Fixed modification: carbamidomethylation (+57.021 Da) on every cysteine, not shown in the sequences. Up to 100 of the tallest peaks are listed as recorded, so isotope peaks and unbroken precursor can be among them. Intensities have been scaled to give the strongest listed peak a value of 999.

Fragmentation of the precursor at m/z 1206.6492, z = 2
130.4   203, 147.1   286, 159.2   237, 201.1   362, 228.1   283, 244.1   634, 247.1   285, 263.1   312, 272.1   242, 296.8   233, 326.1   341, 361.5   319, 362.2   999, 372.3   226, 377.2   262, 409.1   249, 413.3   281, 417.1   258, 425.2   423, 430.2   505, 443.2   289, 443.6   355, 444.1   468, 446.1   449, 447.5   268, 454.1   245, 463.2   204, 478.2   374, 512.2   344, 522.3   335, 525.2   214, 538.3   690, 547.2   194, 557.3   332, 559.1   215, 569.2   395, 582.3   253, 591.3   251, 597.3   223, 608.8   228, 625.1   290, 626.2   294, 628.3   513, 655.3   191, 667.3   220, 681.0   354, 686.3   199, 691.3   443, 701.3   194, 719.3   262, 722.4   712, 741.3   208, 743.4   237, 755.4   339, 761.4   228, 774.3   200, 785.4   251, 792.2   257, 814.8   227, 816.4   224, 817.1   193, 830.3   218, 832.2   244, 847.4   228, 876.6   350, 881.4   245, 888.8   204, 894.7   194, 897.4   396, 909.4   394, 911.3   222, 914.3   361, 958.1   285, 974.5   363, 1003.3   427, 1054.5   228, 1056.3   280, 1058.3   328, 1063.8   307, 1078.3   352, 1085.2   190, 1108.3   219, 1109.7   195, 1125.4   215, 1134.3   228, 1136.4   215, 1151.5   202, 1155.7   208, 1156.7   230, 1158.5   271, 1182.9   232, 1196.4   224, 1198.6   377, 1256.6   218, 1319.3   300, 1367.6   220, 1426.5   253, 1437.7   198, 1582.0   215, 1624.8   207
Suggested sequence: VFDIPTEDLNLDLGEIGTLLPK (0.90)
Mods: none
Elemental formula: C110H178N24O36
Calculated monoisotopic mass: 2411.2836 Da
Mass error: +0.1 ppm
Backbone bonds with an ion: 7 of 21
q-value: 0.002
Source protein: Gas vesicle K (Tery_2332, Q112M0)
Precursor neutral mass: 2411.284 Da
Fragment matches:
ion	m/z
y1	147.1
y2	244.1
b2	247.1
b3	362.2
y6	628.3
b6-H2O	655.3
y7	741.3
a7	774.3
y11	1155.7

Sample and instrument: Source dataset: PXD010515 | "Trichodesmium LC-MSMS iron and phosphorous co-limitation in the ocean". This one is from Trichodesmium erythraeum IMS101. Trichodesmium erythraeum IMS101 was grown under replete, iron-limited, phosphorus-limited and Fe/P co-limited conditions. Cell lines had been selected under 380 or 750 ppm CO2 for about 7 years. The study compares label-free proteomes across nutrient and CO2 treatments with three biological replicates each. The sample: strain: IMS101. Peptides were generated by digestion with trypsin. These spectra were measured on Orbitrap Fusion. Fragment masses are of low resolution, good to about 0.5 m/z.